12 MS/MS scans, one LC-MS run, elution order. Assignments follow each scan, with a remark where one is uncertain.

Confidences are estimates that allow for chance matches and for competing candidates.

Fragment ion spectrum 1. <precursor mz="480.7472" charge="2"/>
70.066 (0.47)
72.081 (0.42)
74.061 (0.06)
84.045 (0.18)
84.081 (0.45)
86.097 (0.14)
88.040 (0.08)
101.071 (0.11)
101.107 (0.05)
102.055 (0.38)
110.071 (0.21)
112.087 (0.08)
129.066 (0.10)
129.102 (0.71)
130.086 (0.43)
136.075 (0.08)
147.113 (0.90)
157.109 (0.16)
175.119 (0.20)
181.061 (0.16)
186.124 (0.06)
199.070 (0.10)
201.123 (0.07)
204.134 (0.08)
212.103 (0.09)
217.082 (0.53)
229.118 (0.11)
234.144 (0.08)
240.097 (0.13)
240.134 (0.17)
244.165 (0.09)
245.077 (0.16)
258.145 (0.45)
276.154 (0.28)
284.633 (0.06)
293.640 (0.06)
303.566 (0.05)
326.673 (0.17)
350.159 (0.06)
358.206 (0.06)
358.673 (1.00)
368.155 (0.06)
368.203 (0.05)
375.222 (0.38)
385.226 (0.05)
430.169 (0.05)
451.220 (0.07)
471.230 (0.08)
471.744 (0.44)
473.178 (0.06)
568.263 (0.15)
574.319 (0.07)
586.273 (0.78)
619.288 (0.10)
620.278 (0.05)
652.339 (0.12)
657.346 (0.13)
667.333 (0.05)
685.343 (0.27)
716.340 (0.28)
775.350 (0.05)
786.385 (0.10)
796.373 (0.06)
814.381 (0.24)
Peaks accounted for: Imm-P at 70.066 | Imm-V at 72.081 | Imm-E-H2O at 84.045 | Imm-K-NH3 at 84.081 | Imm-K at 101.107 | Imm-E at 102.055 | Imm-R-NH3 at 112.087 | y1-H2O at 129.102 | y1-NH3 at 130.086 | y1 at 147.113 | internal-VE-CO at 201.123 | internal-PGG at 212.103 | internal-VE at 229.118 | y2-H2O at 258.145 | y2 at 276.154 | b5-H2O 2+ at 284.633 | b5 2+ at 293.640 | b4 at 368.203 | y3 at 375.222 | internal-PGGW[Dioxidation] at 430.169 | parent-H2O 2+ at 471.744 | b5-H2O at 568.263 | b5 at 586.273 | a6 at 657.346 | b6-H2O at 667.333 | b6 at 685.343 | a7 at 786.385 | b7-H2O at 796.373 | b7 at 814.381
Likeliest peptide: RPGGW[Dioxidation]VEK (prob. 0.90)
Mods: dioxidation on W5; Mass error: -2.7 ppm; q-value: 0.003; From protein: Sodium/potassium-transporting ATPase subunit alpha-1 (ATP1A1, Q08DA1); Taxon: Bos taurus

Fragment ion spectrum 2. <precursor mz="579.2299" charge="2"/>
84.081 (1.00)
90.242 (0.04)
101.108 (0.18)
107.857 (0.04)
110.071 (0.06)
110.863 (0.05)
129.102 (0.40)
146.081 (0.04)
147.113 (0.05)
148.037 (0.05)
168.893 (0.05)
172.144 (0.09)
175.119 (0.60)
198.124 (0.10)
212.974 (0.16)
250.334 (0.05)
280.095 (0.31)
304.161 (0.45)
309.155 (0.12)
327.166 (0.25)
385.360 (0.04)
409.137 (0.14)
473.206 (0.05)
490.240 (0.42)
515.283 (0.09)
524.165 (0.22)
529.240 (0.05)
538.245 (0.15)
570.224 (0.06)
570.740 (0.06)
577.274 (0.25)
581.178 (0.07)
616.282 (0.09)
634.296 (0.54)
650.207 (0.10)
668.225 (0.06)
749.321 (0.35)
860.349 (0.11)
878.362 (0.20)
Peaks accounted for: Imm-K-NH3 at 84.081 | a1 at 101.108 | y1 at 175.119 | b2 at 280.095 | y2 at 304.161 | b3 at 409.137 | y3 at 490.240 | b4 at 524.165 | parent-H2O 2+ at 570.224 | y4 at 577.274 | b5 at 581.178 | y5-H2O at 616.282 | y5 at 634.296 | b6-H2O at 650.207 | b6 at 668.225 | y6 at 749.321 | y7-H2O at 860.349 | y7 at 878.362
Likeliest peptide: KC[Trioxidation]EDGSWER (prob. 0.90)
Mods: trioxidation on C2; Mass error: -0.2 ppm; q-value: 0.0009; From protein: Acyl-coenzyme A thioesterase THEM4 (THEM4, A1A4L1); Taxon: Bos taurus

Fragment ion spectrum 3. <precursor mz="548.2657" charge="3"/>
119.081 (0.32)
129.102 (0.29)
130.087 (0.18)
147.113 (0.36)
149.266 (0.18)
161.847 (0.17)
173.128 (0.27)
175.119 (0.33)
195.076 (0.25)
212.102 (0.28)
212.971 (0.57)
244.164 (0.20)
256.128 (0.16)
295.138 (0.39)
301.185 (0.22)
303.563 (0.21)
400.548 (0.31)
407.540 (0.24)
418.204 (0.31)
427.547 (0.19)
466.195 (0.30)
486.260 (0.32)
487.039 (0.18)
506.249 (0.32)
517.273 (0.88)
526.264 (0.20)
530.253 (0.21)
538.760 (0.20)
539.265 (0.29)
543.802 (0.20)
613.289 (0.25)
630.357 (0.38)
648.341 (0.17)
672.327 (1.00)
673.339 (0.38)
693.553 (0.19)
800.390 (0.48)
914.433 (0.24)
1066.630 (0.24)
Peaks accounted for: y1-H2O at 129.102 | y1-NH3 at 130.087 | y1 at 147.113 | b2-H2O at 212.102 | y2 at 244.164 | y3 at 301.185 | y5 at 486.260 | y11 2+ at 506.249 | b6-H2O at 526.264 | b7-H2O at 613.289 | y7 at 672.327 | y9 at 800.390 | y10 at 914.433
Likeliest peptide: TQGSGLSPNGAGEGQGPK isolated at M+1 (prob. 0.90)
Mods: none; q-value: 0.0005; From protein: Bifunctional glutamate/proline--tRNA ligase (EPRS1, A0AAA9TMZ2); Taxon: Bos taurus

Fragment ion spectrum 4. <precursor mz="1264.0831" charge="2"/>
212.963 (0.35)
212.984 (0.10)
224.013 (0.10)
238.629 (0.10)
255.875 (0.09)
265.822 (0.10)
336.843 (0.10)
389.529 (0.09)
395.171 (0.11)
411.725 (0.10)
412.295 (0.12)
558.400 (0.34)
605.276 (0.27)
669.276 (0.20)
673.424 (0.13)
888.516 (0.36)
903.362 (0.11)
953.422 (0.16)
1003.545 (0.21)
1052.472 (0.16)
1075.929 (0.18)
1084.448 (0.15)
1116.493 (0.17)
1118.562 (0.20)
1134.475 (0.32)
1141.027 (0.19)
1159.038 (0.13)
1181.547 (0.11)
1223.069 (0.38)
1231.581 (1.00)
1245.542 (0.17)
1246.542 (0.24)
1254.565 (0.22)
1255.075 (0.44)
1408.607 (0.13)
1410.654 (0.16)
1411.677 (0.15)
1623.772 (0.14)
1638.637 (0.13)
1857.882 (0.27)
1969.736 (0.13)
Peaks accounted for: y5 at 558.400 | b6-CH4SO at 605.276 | b6 at 669.276 | y6 at 673.424 | y8 at 888.516 | b8 at 903.362 | b9-CH4SO at 953.422 | y9 at 1003.545 | b19-NH3 2+ at 1075.929 | b19 2+ at 1084.448 | b10 at 1116.493 | y10 at 1118.562 | b21-H2O 2+ at 1181.547 | parent-CH4SO 2+ at 1231.581 | b11 at 1245.542 | b11 13C at 1246.542 | parent-H2O 2+ at 1254.565 | parent-NH3 2+ at 1255.075 | b12 at 1408.607 | y12 at 1410.654 | y14 at 1623.772 | b14 at 1638.637 | y16 at 1857.882
Likeliest peptide: M[Oxidation]VNNGHSFNVEYDDSQDKAVLK isolated at M+1 (prob. 0.85)
Mods: oxidation on M1; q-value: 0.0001; From protein: Carbonic anhydrase 2 (CA2, P00921); Taxon: Bos taurus

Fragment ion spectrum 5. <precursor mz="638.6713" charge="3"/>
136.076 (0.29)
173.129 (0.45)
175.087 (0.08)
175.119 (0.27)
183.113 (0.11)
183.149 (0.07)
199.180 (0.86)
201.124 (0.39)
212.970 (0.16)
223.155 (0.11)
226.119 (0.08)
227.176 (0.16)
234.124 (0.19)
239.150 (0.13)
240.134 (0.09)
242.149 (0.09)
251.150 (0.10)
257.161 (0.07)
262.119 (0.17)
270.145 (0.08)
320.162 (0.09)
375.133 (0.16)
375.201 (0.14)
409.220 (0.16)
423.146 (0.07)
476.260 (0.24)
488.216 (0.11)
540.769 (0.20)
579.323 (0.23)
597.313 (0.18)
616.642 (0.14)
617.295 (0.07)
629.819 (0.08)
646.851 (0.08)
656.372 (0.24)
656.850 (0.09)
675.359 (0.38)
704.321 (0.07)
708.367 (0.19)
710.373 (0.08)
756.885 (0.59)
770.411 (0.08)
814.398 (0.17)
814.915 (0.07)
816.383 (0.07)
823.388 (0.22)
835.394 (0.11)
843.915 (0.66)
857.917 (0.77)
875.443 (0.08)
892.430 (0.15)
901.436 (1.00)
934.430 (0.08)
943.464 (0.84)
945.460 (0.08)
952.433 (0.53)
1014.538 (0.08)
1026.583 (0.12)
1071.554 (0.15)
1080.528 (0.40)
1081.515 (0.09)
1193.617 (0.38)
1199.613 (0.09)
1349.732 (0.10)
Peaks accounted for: y1 at 175.119 | a2 at 199.180 | b2 at 227.176 | internal-GGME at 375.133 | y4 at 476.260 | b12-H2O 2+ at 597.313 | y12 2+ at 656.850 | b14-H2O 2+ at 710.373 | y16-NH3 2+ at 835.394 | y16 2+ at 843.915 | y9 at 943.464 | y10 at 1071.554 | b12-H2O at 1193.617 | y11 at 1199.613
Likeliest peptide: LIGGMEIQKPSGPEPGFR isolated at M+1 (prob. 0.90)
Mods: none; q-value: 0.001; From protein: Protein OSCP1 (OSCP1, Q29S00); Taxon: Bos taurus

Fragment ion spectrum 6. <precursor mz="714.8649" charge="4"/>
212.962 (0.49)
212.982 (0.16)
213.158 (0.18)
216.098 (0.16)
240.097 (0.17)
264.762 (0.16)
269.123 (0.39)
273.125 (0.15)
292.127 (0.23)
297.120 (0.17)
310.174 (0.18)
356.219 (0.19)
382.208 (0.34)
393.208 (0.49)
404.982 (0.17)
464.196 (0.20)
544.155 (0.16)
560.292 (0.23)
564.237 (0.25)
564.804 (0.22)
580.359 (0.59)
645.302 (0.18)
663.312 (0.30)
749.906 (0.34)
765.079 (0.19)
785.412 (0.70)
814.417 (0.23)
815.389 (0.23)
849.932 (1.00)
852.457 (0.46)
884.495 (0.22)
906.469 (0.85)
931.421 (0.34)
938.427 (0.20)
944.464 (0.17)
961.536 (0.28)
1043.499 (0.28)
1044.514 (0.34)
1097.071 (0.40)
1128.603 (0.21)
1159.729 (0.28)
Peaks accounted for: internal-PGN at 269.123 | b3 at 273.125 | internal-AGY at 292.127 | internal-PGNI at 382.208 | y7 2+ at 393.208 | b6 at 564.237 | b7-H2O at 645.302 | b7 at 663.312 | y13 2+ at 749.906 | y7 at 785.412 | y14 2+ at 814.417 | y15 2+ at 849.932 | y8 at 884.495 | y16 2+ at 906.469 | b10 at 931.421 | b11 at 1044.514 | y20 2+ at 1097.071
Likeliest peptide: SGQAGYVPGNILAETRLEDVPQEQGVK isolated at M+1 (prob. 0.90)
Mods: none; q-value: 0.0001; From protein: Epidermal growth factor receptor kinase substrate 8-like protein 2 (EPS8L2, G5E5T1); Taxon: Bos taurus

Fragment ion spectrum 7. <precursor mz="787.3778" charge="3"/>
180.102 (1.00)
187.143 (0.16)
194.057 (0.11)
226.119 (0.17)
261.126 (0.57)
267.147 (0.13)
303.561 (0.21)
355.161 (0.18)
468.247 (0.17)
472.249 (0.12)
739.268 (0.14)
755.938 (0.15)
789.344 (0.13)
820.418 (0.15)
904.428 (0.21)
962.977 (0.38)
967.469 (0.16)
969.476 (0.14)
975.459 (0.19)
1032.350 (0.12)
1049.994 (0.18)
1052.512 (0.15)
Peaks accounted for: b2 at 261.126 | internal-PQE at 355.161 | y16 2+ at 962.977 | y8 at 967.469 | b16 2+ at 975.459 | y17 2+ at 1049.994
Likeliest peptide: LM[Oxidation]C[Propionamide]PQEIVDYIADKKDVYE isolated at M+1 (prob. 0.60)

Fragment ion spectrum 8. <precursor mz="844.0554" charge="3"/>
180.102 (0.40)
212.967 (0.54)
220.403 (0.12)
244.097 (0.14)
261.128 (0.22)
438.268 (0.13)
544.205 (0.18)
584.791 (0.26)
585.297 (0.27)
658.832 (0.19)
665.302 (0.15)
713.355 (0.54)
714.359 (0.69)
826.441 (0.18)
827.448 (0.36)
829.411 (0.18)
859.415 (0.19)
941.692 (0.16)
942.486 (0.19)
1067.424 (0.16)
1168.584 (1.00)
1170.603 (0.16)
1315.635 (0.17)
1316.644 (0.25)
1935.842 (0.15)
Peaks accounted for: b2 at 261.128 | y3 at 438.268 | y9 2+ at 584.791 | y9 2+ 13C at 585.297 | b5 at 665.302 | y6 at 829.411 | y14-H2O 2+ at 859.415 | y7 at 942.486 | b9 at 1067.424 | y9 at 1168.584 | y10 at 1315.635 | y10 13C at 1316.644
Likeliest peptide: IM[Oxidation]QEFESDAFFPEIDFEKYK isolated at M+1 (prob. 0.90)
Mods: oxidation on M2; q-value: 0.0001; From protein: Dihydrofolate reductase (DHFR, P00376); Taxon: Bos taurus

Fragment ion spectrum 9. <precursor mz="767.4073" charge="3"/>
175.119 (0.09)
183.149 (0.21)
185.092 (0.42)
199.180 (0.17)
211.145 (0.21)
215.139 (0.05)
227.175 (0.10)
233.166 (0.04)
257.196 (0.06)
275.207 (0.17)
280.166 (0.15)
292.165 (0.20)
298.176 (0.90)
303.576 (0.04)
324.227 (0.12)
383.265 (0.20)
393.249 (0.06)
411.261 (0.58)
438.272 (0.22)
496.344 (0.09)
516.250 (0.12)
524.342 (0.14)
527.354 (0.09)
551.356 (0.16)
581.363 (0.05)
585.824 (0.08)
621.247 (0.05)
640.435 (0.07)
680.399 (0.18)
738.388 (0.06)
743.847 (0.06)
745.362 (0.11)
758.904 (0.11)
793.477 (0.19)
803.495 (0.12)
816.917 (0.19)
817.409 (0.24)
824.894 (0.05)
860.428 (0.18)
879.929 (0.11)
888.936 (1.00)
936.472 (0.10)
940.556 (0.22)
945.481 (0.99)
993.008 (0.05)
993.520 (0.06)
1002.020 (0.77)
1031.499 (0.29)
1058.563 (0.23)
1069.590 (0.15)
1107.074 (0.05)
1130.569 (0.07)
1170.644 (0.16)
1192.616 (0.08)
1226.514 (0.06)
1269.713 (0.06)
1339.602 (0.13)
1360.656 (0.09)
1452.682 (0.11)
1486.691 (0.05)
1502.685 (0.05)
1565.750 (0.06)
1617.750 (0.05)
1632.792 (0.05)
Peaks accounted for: internal-PI-CO at 183.149 | b2 at 185.092 | internal-II-CO at 199.180 | internal-PI at 211.145 | internal-II at 227.175 | y2-H2O at 257.196 | y2 at 275.207 | b3-H2O at 280.166 | internal-YK at 292.165 | b3 at 298.176 | internal-PII at 324.227 | a4 at 383.265 | b4-H2O at 393.249 | b4 at 411.261 | y3 at 438.272 | b5 at 524.342 | y4 at 551.356 | b6 at 581.363 | y9 2+ at 585.824 | y5 at 680.399 | y6 at 793.477 | y13 2+ at 816.917 | y14 2+ at 860.428 | y15-H2O 2+ at 879.929 | y15 2+ at 888.936 | y16-H2O 2+ at 936.472 | y7 at 940.556 | y16 2+ at 945.481 | y17-H2O 2+ at 993.008 | y17-NH3 2+ at 993.520 | y17 2+ at 1002.020 | b10 at 1031.499 | y18 2+ at 1058.563 | y8 at 1069.590 | y19 2+ at 1107.074 | b11 at 1130.569 | y9 at 1170.644 | y10 at 1269.713 | b13 at 1360.656 | y13 at 1632.792
Likeliest peptide: SPIILGSPEDVTEFLEIYKK + a sodium ion in place of a proton (+21.982 Da) (site open) (prob. 0.90)

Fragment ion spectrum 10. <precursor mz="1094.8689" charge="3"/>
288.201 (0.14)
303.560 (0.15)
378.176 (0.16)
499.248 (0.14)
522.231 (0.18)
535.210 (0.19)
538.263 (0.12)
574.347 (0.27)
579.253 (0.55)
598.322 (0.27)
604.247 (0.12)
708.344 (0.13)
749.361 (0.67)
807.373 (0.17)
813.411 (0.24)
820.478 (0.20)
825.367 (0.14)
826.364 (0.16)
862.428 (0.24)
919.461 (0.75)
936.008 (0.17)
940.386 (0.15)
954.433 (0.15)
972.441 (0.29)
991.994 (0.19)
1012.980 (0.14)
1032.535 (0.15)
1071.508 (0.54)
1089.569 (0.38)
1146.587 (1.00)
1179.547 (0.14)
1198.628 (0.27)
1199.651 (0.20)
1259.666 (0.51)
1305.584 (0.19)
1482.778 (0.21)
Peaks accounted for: y3 at 378.176 | y5 at 522.231 | b5 at 538.263 | y6 at 579.253 | y8 at 749.361 | b8-H2O at 807.373 | b8 at 825.367 | b8 13C at 826.364 | y9 at 862.428 | y10 at 919.461 | b9-H2O at 954.433 | b9 at 972.441 | y11 at 1032.535 | b10 at 1071.508 | y12 at 1089.569 | y13 at 1146.587 | y14 at 1259.666 | b12 at 1305.584
Likeliest peptide: GHTEIDTAFVYADGQSESILGGLGLGLGGSGC[Propionamide]K isolated at M+2 (prob. 0.90)
Mods: propionamide on C32; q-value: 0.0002

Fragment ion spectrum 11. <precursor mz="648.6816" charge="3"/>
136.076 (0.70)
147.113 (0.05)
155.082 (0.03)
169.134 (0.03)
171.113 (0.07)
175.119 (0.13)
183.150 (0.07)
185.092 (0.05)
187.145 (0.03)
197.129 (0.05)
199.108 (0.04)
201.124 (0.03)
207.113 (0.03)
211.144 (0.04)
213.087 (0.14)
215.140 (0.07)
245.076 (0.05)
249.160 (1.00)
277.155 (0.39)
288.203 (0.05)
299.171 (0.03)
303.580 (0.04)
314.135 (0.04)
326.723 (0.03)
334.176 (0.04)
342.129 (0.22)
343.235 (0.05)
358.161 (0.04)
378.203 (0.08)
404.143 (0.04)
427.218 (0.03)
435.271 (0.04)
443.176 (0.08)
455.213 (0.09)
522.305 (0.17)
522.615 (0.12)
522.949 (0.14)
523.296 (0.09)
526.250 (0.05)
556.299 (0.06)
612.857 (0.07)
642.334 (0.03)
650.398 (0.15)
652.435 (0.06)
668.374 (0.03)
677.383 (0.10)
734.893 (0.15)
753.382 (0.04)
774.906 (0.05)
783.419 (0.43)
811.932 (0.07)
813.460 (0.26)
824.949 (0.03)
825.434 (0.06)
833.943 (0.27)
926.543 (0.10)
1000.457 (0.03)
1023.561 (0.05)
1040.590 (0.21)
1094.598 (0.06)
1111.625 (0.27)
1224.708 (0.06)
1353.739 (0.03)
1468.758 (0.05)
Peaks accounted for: Imm-Y at 136.076 | internal-TP-CO at 171.113 | y1 at 175.119 | internal-PD-CO at 185.092 | internal-IT-CO at 187.145 | internal-IT-H2O at 197.129 | internal-TP at 199.108 | internal-PD at 213.087 | internal-IT at 215.140 | internal-DE at 245.076 | a2 at 249.160 | b2 at 277.155 | y2 at 288.203 | internal-LAN at 299.171 | internal-TPD at 314.135 | internal-PDE at 342.129 | internal-DEL at 358.161 | b3 at 378.203 | internal-ITPD at 427.218 | y3 at 435.271 | internal-TPDE at 443.176 | internal-PDEL at 455.213 | y4 at 522.305 | y13 3+ at 522.615 | y13 3+ 13C at 522.949 | internal-PDELA at 526.250 | y14 3+ at 556.299 | y10 2+ at 612.857 | y5 at 650.398 | y11-H2O 2+ at 668.374 | y11 2+ at 677.383 | y12 2+ at 734.893 | y13-NH3 2+ at 774.906 | y13 2+ at 783.419 | y6 at 813.460 | y14-NH3 2+ at 825.434 | y14 2+ at 833.943 | y7 at 926.543 | b9-NH3 at 1000.457 | y8-NH3 at 1023.561 | y8 at 1040.590 | y9-NH3 at 1094.598 | y9 at 1111.625 | y10 at 1224.708 | y11 at 1353.739
Likeliest peptide: YITPDELANLYKSFIR isolated at M+1 (prob. 0.99)
Mods: none; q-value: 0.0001; From protein: Alpha-enolase (ENO1, Q9XSJ4); Taxon: Bos taurus

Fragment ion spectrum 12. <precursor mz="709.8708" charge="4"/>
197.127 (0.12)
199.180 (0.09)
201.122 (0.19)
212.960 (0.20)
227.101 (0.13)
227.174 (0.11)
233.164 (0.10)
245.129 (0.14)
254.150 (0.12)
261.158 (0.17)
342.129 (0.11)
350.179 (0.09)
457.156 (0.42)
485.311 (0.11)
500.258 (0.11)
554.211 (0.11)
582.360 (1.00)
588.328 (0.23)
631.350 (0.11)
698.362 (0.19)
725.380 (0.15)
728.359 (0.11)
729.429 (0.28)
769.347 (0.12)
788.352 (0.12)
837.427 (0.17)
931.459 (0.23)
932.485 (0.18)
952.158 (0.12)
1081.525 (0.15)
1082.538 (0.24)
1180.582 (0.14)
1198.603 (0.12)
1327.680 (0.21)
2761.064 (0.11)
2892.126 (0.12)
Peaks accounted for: a2 at 233.164 | b2 at 261.158 | internal-EDP at 342.129 | internal-PEDD at 457.156 | y4 at 485.311 | internal-PEDDP at 554.211 | y5 at 582.360 | y12 2+ at 698.362 | y6 at 729.429 | b7 at 837.427 | b9 at 1081.525 | b10 at 1180.582 | b11 at 1327.680
Likeliest peptide: LFGFKEDPFVFIPEDDPLFPPIQK isolated at M+1 (prob. 0.90)
Mods: none; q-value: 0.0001; From protein: tRNA (cytosine(34)-C(5))-methyltransferase (NSUN2, A0AAA9SZ98); Taxon: Bos taurus

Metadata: The sample comes from Bos taurus. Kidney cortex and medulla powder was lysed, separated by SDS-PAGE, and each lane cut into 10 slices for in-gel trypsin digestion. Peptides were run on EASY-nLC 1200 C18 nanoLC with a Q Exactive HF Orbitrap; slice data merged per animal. The proteins were cleaved with trypsin. Instrument = Q Exactive HF.